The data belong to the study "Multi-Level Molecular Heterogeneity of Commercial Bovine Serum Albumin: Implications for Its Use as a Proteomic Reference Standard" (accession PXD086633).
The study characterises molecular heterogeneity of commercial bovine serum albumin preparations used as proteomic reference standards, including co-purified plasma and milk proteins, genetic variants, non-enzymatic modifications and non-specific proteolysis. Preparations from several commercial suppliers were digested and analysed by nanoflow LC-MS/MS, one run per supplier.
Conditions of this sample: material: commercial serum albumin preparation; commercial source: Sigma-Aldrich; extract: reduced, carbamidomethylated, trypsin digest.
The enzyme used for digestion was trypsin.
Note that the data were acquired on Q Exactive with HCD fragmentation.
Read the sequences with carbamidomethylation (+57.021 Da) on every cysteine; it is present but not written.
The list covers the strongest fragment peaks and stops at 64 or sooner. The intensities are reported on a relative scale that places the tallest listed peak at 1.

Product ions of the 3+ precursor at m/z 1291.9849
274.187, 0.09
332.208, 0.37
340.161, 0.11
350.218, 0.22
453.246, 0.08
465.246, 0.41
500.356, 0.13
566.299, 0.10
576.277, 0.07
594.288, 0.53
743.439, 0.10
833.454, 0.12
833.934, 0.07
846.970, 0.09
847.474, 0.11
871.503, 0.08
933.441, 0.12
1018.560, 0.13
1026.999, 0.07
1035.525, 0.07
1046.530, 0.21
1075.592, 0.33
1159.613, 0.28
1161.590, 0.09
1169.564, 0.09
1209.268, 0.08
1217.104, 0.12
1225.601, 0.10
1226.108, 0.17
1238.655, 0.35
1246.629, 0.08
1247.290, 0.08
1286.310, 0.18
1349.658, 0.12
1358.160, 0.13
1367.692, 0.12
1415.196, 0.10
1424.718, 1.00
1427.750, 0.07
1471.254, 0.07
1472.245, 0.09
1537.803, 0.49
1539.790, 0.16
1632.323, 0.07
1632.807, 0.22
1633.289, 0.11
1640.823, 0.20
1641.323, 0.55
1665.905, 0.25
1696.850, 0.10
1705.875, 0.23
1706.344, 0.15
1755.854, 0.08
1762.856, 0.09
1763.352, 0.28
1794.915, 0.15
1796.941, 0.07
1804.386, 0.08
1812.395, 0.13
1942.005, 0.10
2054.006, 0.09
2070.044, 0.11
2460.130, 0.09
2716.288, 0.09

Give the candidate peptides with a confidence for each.
1) HLVDEPQNLIKQNCDQFEKLGEYGFQNELIVR [0.99]

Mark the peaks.
m/z 274.19: y2
m/z 500.36: y4
m/z 743.44: y6
m/z 871.50: y7
m/z 1018.56: y8
m/z 1075.59: y9
m/z 1238.66: y10
m/z 1367.69: y11
m/z 1424.72: y12
m/z 1537.80: y13
m/z 1665.91: y14
m/z 833.45: y14²⁺
m/z 1794.92: y15
m/z 1942.01: y16
m/z 2070.04: y17
m/z 1035.53: y17²⁺
m/z 1358.16: y22²⁺
m/z 1471.25: y24²⁺
m/z 1640.82: y27²⁺
m/z 1762.86: y29²⁺
m/z 1812.40: y30²⁺
m/z 350.22: b3
m/z 465.25: b4
m/z 594.29: b5
m/z 933.44: b8
m/z 1046.53: b9
m/z 1159.61: b10
m/z 1225.60: b20²⁺
m/z 1349.66: y22-NH3²⁺
m/z 1632.32: y27-NH3²⁺
m/z 1696.85: y28-NH3²⁺
m/z 332.21: b3-H2O
m/z 576.28: b5-H2O
m/z 1217.10: b20-NH3²⁺
m/z 1286.31: precursor-NH3³⁺
m/z 340.16: int(PQN)
m/z 453.25: int(PQNL)
m/z 1226.11: b20²⁺ M+1
m/z 1641.32: y27²⁺ M+1
m/z 1763.35: y29²⁺ M+1